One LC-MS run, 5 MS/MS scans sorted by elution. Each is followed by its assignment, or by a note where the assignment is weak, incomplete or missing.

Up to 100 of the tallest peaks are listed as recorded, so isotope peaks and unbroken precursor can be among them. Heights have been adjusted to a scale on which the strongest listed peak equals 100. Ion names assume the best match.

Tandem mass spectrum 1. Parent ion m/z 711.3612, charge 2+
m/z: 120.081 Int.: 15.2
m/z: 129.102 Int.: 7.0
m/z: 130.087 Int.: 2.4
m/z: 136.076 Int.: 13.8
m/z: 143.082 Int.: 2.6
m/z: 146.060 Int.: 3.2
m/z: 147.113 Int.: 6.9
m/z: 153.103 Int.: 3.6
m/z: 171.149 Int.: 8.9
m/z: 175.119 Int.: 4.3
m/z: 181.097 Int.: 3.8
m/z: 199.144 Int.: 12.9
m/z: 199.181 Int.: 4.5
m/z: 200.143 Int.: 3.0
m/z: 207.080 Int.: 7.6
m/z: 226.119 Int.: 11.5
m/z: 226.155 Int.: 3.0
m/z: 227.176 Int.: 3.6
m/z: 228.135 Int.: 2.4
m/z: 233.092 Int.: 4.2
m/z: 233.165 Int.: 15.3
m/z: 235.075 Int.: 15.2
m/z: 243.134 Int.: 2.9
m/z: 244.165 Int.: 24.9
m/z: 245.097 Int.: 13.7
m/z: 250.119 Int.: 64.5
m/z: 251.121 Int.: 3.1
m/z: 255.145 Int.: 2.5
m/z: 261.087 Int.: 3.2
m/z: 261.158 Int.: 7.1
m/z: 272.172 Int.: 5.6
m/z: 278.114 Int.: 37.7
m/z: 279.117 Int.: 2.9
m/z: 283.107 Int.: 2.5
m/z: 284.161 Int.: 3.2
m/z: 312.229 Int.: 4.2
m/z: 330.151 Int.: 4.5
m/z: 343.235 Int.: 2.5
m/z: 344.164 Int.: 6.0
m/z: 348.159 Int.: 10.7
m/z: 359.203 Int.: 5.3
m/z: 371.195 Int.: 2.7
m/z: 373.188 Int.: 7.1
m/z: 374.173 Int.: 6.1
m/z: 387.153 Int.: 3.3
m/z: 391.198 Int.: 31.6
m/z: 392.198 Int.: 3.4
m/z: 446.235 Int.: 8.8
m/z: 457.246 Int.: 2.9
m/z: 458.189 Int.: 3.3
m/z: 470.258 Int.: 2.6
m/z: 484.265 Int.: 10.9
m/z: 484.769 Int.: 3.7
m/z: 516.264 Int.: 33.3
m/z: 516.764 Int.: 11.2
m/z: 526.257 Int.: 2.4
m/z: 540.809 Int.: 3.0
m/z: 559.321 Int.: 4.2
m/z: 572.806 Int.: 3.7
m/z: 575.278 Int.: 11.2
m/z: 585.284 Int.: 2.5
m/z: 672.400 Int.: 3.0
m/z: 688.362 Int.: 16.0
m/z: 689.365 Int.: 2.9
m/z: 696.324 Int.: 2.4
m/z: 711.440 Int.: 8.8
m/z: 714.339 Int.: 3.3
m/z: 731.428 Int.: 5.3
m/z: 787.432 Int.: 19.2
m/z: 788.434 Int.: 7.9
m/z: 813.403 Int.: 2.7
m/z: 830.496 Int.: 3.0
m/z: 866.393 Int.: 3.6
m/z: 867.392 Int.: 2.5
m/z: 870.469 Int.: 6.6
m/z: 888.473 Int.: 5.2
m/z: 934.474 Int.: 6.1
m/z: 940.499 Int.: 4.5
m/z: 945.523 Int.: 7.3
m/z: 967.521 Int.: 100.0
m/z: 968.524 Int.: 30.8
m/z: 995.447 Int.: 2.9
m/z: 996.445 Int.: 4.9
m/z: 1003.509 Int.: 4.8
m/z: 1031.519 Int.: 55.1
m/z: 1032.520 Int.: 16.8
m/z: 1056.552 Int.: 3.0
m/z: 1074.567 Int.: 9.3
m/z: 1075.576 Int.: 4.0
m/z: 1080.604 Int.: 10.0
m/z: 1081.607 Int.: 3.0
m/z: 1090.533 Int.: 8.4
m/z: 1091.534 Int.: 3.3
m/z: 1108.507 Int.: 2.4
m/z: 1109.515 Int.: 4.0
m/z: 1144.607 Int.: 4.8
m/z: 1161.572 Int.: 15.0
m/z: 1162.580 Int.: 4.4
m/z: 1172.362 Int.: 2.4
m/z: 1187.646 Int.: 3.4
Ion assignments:
- 233.165: a2
- 120.081: imm. F
- 1161.572: y11
- 1090.533: y10
- 261.158: b2
- 870.469: y8-H2O
- 272.172: y2
- 359.203: y3
- 888.473: y8
- 1003.509: y9
- 1162.580: y11 M+1
- 175.119: y1
- 559.321: y5
- 1091.534: y10 M+1
- 672.400: y6
- 255.145: y2-NH3
Leading candidate: FLASDSEITVSPR
Match confidence: high
Chemical formula: C62H100N16O22; Precursor error: -8.4 ppm; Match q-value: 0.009; Residues whose order the peaks leave open: F1-L2, S6-E7, T9-V10

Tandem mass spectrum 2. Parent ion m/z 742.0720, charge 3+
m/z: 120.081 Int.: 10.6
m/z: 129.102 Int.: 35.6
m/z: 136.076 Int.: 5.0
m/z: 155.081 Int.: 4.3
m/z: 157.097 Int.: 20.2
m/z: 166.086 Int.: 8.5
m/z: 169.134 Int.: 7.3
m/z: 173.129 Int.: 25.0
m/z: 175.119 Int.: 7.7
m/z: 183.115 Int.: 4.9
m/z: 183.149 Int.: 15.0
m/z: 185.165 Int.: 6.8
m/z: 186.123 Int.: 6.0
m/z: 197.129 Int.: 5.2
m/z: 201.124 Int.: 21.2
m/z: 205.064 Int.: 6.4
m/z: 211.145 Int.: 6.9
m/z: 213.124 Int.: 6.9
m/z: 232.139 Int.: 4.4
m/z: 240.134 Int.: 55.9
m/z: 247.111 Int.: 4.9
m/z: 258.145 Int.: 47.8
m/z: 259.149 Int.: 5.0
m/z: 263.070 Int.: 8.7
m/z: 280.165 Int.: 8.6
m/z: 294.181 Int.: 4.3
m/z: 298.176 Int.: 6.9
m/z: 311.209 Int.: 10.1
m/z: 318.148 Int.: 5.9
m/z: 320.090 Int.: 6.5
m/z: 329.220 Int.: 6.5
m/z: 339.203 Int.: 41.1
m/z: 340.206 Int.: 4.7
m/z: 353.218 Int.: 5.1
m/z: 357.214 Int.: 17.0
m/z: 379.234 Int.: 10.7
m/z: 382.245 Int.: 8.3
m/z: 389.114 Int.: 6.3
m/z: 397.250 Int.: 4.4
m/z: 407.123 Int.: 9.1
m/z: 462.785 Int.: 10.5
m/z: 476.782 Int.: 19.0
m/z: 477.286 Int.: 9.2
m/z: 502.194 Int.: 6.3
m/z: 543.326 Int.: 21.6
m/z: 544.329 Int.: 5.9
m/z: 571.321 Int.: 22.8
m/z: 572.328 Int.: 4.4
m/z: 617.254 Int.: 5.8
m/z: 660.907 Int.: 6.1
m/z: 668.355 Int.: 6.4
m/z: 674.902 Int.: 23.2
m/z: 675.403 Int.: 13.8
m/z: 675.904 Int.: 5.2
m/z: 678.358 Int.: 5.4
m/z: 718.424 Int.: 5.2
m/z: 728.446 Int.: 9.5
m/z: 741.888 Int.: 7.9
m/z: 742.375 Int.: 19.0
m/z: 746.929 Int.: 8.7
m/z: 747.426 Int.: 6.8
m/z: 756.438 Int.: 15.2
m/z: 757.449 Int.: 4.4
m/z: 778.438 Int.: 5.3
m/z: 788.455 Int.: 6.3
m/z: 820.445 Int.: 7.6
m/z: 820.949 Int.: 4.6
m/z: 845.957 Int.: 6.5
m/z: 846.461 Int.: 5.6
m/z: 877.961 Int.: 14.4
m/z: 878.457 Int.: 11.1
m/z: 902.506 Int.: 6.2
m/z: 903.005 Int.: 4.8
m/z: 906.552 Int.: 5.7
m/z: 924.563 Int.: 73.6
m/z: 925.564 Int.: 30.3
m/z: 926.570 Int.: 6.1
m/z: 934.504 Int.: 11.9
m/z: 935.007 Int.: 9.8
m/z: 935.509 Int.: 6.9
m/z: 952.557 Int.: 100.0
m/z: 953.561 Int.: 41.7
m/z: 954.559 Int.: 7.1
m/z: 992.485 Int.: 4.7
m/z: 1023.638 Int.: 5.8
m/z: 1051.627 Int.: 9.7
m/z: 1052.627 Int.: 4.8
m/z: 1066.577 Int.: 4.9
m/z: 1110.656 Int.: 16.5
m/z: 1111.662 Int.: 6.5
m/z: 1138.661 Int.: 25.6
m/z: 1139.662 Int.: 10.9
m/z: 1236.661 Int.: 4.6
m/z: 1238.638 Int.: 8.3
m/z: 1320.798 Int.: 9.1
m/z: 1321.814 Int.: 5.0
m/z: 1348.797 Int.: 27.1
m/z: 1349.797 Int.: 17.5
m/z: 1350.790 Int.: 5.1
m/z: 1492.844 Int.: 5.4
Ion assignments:
- 924.563: y9
- 240.134: b3-H2O
- 258.145: b3
- 339.203: b4-H2O
- 129.102: a2
- 925.564: y9 M+1
- 1348.797: y13
- 1138.661: y11
- 173.129: internal VT-CO
- 674.902: y13 2+
- 543.326: y5
- 201.124: internal VT
- 157.097: b2
- 1349.797: y13 M+1
- 357.214: b4
- 183.149: internal PI-CO
- 877.961: y17 2+
- 675.403: y13 2+ M+1
- 934.504: y18 2+
- 878.457: y17 2+ M+1
- 1139.662: y11 M+1
- 462.785: y9 2+
- 935.007: y18 2+ M+1
- 728.446: y7
- 407.123: internal DM(ox)GS
- 746.929: y15 2+
- 263.070: internal DM(ox)
- 280.165: internal SPI-H2O
- 382.245: internal PVGK
- 175.119: y1
- 820.445: y16 2+
- 169.134: internal VP-CO
- 935.509: y18 2+ M+2
- 211.145: internal PI
- 298.176: internal SPI
- 747.426: y15 2+ M+1
- 329.220: a4
- 845.957: y17-CH4SO 2+
- 320.090: internal DM(ox)G
- 205.064: internal M(ox)G
- 902.506: y18-CH4SO 2+
- 926.570: y9 M+2
- 186.123: internal GK
- 544.329: y5 M+1
- 1023.638: y10
- 906.552: y9-H2O
- 846.461: y17-CH4SO 2+ M+1
- 1492.844: y15
- 718.424: y14 2+
- 197.129: internal VP
- 675.904: y13 2+ M+2
- 1350.790: y13 M+2
- 353.218: internal VPVG
- 259.149: b3 M+1
- 183.115: internal VT-H2O
- 903.005: y18-CH4SO 2+ M+1
- 340.206: b4-H2O M+1
- 820.949: y16 2+ M+1
- 232.139: y2
Leading candidate: GVTVIDM(ox)GSPIS(fo)VPVGKPTLGR
Match confidence: low
Runners-up: GVTVIDM(ox)GSPISVPVGKPT(fo)LGR, very low

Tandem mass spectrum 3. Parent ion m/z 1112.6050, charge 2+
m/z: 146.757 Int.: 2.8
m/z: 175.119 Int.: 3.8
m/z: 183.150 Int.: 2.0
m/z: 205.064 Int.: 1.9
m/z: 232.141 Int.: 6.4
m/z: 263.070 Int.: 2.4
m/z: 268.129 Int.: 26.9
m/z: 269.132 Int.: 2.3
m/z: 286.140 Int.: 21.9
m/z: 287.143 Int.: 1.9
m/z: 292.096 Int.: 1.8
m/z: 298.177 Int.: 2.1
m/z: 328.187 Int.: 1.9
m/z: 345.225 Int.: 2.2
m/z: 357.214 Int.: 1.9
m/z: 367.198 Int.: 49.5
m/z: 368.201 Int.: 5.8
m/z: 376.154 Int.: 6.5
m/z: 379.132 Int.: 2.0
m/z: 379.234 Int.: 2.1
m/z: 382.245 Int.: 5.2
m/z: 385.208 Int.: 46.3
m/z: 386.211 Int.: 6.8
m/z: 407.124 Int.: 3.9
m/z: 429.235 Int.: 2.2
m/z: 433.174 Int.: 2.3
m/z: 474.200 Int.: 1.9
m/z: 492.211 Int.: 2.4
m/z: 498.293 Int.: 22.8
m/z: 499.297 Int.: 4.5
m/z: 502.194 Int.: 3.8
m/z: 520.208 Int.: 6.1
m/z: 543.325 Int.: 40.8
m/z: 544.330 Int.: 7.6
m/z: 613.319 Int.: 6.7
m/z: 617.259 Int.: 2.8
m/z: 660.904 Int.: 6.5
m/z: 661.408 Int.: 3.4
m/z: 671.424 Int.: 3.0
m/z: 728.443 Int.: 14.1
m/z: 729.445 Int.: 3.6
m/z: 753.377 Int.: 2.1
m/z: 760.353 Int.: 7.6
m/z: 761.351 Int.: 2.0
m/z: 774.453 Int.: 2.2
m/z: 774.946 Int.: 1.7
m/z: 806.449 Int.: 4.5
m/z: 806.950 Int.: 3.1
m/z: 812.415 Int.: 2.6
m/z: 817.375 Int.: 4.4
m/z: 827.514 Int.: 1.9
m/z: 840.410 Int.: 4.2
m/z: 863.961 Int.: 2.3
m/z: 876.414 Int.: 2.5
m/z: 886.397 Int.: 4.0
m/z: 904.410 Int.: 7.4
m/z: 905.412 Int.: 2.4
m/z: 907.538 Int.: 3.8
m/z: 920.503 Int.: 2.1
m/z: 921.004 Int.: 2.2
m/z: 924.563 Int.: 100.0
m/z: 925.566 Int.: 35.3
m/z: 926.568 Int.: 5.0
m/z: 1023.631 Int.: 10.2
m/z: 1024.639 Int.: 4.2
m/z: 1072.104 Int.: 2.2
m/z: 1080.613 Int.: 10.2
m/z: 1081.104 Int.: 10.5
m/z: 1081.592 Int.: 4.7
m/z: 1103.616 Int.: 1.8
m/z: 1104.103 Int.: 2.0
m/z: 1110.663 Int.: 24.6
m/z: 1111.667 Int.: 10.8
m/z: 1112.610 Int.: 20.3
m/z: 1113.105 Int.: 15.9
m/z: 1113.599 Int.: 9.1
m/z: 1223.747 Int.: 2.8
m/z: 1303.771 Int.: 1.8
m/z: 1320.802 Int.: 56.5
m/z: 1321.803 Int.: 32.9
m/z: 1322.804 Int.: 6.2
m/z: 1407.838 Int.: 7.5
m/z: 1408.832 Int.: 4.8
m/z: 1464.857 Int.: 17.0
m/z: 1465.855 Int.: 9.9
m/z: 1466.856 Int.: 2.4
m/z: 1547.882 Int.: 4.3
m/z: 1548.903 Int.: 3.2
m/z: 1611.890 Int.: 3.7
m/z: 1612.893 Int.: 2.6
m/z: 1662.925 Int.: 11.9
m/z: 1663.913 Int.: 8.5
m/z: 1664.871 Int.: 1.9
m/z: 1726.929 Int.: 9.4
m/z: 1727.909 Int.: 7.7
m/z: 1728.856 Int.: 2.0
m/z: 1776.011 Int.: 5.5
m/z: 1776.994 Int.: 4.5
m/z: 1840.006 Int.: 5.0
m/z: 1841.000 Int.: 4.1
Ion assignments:
- 924.563: y9
- 1320.802: y13
- 367.198: b4-H2O
- 385.208: b4
- 543.325: y5
- 925.566: y9 M+1
- 1321.803: y13 M+1
- 268.129: b3-H2O
- 1110.663: y11
- 498.293: b5
- 286.140: b3
- 1112.610: precursor 2+
- 1464.857: y15
- 1113.105: precursor 2+ M+1
- 728.443: y7
- 1662.925: y17-CH4SO
- 1111.667: y11 M+1
- 1023.631: y10
- 1080.613: precursor-CH4SO 2+
- 1465.855: y15 M+1
- 1726.929: y17
- 1113.599: precursor 2+ M+2
- 760.353: b7
- 544.330: y5 M+1
- 1407.838: y14
- 904.410: b9
- 386.211: b4 M+1
- 613.319: b6
- 376.154: internal IDM(ox)
- 660.904: y13 2+
- 232.141: y2
- 1322.804: y13 M+2
- 368.201: b4-H2O M+1
- 1776.011: y18-CH4SO
- 382.245: internal PVGK
- 926.568: y9 M+2
- 1840.006: y18
- 1408.832: y14 M+1
- 499.297: b5 M+1
- 806.449: y16 2+
- 817.375: b8
- 1547.882: y16-CH4SO
- 1024.639: y10 M+1
- 840.410: b9-CH4SO
- 1841.000: y18 M+1
- 886.397: b9-H2O
- 407.124: internal DM(ox)GS
- 907.538: y9-NH3
- 175.119: y1
- 1611.890: y16
- 729.445: y7 M+1
- 661.408: y13 2+ M+1
- 806.950: y16 2+ M+1
- 671.424: y6
- 1223.747: y12
- 1612.893: y16 M+1
- 876.414: a9
- 263.070: internal DM(ox)
- 905.412: b9 M+1
- 1466.856: y15 M+2
- 863.961: y17 2+
- 433.174: internal IDM(ox)G
- 269.132: b3-H2O M+1
- 921.004: y18 2+ M+1
- 774.453: y16-CH4SO 2+
- 345.225: y3
- 429.235: internal TVID
- 753.377: b8-CH4SO
- 298.177: internal SPI
- 920.503: y18 2+
- 761.351: b7 M+1
- 827.514: y8
- 1664.871: b17-NH3
- 328.187: internal VID
- 287.143: b3 M+1
- 357.214: a4
- 205.064: internal M(ox)G
- 292.096: internal M(ox)GS
- 1303.771: y13-NH3
Leading candidate: (fo)-GVTVIDM(ox)GSPISVPVGKPTLGR
Match confidence: high
Chemical formula: C97H166N26O31S; Precursor error: +1.0 ppm; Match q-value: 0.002; Residues whose order the peaks leave open: G1-T3, P18-T19

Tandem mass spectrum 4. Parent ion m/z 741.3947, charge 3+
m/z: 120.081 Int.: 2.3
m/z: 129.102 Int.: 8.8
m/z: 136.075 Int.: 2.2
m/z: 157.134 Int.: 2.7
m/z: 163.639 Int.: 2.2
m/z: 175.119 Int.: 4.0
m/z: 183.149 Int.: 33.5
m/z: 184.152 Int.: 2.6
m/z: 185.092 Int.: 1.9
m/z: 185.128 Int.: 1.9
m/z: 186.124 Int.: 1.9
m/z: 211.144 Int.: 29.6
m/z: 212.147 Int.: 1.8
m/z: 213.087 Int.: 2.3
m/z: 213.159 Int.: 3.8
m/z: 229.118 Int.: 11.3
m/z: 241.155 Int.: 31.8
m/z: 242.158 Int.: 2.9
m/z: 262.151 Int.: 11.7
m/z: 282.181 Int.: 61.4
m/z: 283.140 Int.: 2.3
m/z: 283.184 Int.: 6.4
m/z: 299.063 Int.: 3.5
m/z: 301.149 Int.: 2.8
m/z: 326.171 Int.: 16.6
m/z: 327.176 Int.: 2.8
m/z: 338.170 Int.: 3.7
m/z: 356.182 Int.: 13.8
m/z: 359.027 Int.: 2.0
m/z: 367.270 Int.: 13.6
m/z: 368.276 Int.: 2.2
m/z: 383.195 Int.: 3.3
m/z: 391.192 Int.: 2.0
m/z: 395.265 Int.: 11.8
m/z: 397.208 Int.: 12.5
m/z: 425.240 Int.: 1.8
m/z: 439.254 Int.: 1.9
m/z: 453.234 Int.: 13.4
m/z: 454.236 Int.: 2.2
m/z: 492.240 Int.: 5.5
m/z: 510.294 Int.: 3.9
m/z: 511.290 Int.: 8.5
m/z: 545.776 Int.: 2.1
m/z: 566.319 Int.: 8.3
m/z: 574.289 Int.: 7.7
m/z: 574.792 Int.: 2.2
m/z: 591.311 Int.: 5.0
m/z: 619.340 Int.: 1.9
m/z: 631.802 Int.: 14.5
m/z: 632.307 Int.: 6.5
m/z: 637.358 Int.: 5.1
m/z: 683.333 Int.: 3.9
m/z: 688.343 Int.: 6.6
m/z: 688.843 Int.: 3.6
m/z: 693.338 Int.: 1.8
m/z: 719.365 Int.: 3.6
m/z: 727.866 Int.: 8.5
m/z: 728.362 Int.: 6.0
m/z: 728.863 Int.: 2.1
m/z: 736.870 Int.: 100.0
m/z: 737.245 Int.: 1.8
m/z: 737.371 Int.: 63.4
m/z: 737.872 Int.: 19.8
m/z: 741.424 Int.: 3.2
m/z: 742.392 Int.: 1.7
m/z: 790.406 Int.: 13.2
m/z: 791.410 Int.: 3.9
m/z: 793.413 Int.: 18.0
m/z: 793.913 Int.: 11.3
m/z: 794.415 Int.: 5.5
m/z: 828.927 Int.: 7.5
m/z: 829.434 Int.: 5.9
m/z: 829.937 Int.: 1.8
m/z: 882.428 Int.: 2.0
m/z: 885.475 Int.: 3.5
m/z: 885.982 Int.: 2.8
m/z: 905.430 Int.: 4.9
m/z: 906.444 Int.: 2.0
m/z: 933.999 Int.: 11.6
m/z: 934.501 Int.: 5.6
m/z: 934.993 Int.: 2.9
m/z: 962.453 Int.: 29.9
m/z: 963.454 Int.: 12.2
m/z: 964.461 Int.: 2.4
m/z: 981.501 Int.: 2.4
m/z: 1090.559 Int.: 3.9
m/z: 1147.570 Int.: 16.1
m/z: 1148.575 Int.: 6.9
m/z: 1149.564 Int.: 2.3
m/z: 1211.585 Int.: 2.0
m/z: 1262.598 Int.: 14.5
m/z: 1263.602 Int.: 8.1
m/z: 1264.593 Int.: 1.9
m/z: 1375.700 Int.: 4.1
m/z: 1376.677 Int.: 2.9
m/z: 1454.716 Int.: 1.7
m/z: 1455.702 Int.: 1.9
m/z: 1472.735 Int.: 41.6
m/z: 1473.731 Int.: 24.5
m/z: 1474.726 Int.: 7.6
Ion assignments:
- 736.870: y14 2+
- 737.371: y14 2+ M+1
- 282.181: internal PLA
- 1472.735: y14
- 183.149: internal PL-CO
- 241.155: b2
- 962.453: y9
- 211.144: internal PL
- 1473.731: y14 M+1
- 737.872: y14 2+ M+2
- 793.413: y15 2+
- 326.171: internal LDP
- 1147.570: y11
- 1262.598: y12
- 631.802: y12 2+
- 356.182: b3
- 453.234: b4
- 790.406: y7
- 397.208: internal DPLA
- 963.454: y9 M+1
- 395.265: internal PLAI
- 262.151: y2
- 933.999: y18 2+
- 229.118: internal LD
- 793.913: y15 2+ M+1
- 511.290: internal PIDGK
- 727.866: y14-H2O 2+
- 566.319: b5
- 1263.602: y12 M+1
- 574.289: y11 2+
- 1474.726: y14 M+2
- 828.927: y16 2+
- 1148.575: y11 M+1
- 688.343: y13 2+
- 632.307: y12 2+ M+1
- 283.184: internal PLA M+1
- 728.362: y14-H2O 2+ M+1
- 829.434: y16 2+ M+1
- 934.501: y18 2+ M+1
- 492.240: y4
- 794.415: y15 2+ M+2
- 637.358: b6
- 591.311: y5
- 905.430: y8
- 175.119: y1
- 791.410: y7 M+1
- 1090.559: y10
- 213.159: a2
- 338.170: b3-H2O
- 719.365: y6
- 688.843: y13 2+ M+1
- 885.475: y17 2+
- 383.195: internal PIDG
- 242.158: b2 M+1
- 301.149: internal DGK
- 885.982: y17 2+ M+1
- 327.176: internal LDP M+1
- 157.134: internal LA-CO
- 184.152: internal PL-CO M+1
- 964.461: y9 M+2
- 213.087: internal DP
- 454.236: b4 M+1
- 574.792: y11 2+ M+1
- 728.863: y14-H2O 2+ M+2
- 545.776: y10 2+
- 391.192: y3
- 185.092: internal DP-CO
- 439.254: internal LDPL
- 185.128: internal LA
- 619.340: b6-H2O
- 1455.702: y14-NH3
- 186.124: internal GK
- 212.147: internal PL M+1
- 425.240: a4
- 829.937: y16 2+ M+2
- 1454.716: y14-H2O
Leading candidate: (fo)-VLDPLAIPIDGKGDAQVTESR
Match confidence: moderate

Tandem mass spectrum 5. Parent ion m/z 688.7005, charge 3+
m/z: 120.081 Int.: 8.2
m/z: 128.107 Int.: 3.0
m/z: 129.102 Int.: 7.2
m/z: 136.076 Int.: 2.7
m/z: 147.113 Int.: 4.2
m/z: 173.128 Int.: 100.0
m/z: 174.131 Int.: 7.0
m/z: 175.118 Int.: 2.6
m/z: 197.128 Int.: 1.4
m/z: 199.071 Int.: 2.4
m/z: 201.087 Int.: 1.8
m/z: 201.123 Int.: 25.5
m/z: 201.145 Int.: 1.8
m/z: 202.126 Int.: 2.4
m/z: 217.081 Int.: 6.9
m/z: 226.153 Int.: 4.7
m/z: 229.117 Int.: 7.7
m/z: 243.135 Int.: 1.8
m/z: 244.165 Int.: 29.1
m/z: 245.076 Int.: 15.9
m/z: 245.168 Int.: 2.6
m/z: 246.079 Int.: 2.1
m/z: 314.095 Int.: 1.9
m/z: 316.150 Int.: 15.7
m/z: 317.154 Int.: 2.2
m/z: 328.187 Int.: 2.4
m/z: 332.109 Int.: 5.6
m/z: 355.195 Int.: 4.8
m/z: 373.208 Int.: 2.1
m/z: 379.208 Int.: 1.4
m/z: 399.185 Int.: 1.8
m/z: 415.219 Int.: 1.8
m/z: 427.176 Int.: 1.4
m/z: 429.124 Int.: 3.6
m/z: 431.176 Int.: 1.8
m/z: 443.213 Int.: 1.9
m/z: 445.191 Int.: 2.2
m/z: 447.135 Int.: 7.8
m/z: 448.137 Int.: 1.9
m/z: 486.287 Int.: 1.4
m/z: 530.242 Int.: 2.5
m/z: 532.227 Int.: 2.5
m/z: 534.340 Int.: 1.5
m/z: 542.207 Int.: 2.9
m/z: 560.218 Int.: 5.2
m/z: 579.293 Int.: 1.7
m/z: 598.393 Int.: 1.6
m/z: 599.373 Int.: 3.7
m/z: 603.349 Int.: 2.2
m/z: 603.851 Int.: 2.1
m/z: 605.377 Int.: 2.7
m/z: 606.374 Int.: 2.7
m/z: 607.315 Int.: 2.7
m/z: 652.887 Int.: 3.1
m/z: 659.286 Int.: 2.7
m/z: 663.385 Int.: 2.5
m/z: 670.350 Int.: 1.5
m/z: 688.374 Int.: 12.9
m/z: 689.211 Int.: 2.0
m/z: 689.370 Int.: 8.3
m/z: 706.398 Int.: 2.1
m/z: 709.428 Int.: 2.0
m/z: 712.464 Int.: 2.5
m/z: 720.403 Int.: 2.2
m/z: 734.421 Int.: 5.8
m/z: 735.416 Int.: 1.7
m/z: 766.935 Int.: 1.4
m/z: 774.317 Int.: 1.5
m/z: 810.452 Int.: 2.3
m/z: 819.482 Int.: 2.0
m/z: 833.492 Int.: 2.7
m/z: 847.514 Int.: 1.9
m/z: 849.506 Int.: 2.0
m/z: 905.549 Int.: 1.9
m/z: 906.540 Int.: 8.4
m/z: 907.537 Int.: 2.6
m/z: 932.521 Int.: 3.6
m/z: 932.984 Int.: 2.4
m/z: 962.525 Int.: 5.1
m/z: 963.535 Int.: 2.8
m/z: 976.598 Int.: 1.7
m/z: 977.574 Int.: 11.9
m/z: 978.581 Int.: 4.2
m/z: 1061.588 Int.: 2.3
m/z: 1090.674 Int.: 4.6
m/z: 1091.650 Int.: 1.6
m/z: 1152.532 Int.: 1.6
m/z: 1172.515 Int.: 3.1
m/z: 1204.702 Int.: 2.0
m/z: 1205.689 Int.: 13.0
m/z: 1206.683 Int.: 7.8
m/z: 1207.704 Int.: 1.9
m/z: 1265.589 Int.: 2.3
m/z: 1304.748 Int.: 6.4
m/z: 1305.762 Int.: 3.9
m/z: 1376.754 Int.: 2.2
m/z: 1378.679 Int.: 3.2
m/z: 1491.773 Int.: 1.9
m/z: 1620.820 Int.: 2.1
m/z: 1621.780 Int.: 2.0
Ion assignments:
- 173.128: a2
- 244.165: y2
- 201.123: b2
- 245.076: internal DE
- 316.150: b3
- 1205.689: y11
- 977.574: y9
- 906.540: y8
- 1206.683: y11 M+1
- 447.135: internal DESD
- 229.117: internal LD
- 129.102: y1-H2O
- 174.131: a2 M+1
- 217.081: internal ES
- 1304.748: y12
- 332.109: internal DES
- 355.195: y3-H2O
- 226.153: y2-H2O
- 1090.674: y10
- 978.581: y9 M+1
- 147.113: y1
- 1305.762: y12 M+1
- 599.373: y5
- 652.887: y12 2+
- 907.537: y8 M+1
- 245.168: y2 M+1
- 532.227: b5
- 712.464: y6
- 202.126: b2 M+1
- 328.187: internal DLV
- 199.071: internal ES-H2O
- 810.452: y15 2+
- 445.191: b4
- 603.349: y11 2+
- 317.154: b3 M+1
- 246.079: internal DE M+1
- 603.851: y11 2+ M+1
- 373.208: y3
- 849.506: y7
- 709.428: y13 2+
- 448.137: internal DESD M+1
- 443.213: internal DLVD
- 314.095: internal DES-H2O
- 243.135: internal LQ(deam)
- 415.219: internal SDLV
- 427.176: b4-H2O
- 379.208: internal IAGH
- 486.287: y4
- 766.935: y14 2+
Leading candidate: SLDESDLVDIAGHILLQ(deam)PK
Match confidence: very high
Chemical formula: C91H150N22O32; Precursor error: +0.5 ppm; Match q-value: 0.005; Residues whose order the peaks leave open: S1-L2

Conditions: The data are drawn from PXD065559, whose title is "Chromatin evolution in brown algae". Nuclei isolation and acid extraction of histones, TCA precipitation, short run on 14% SDS-PAGE, in-gel trypsin digestion; nanoLC-MS/MS on C18 with Orbitrap Astral (DDA, HCD) or Orbitrap Exploris 480. Sample conditions: organism: Undaria pinnatifida; medium: Provasoli enriched seawater; extract: acid-extracted histones, in-gel trypsin digest; method: Orbitrap Astral, data-dependent acquisition. Protein digestion was performed with trypsin. Spectra were acquired by HCD fragmentation.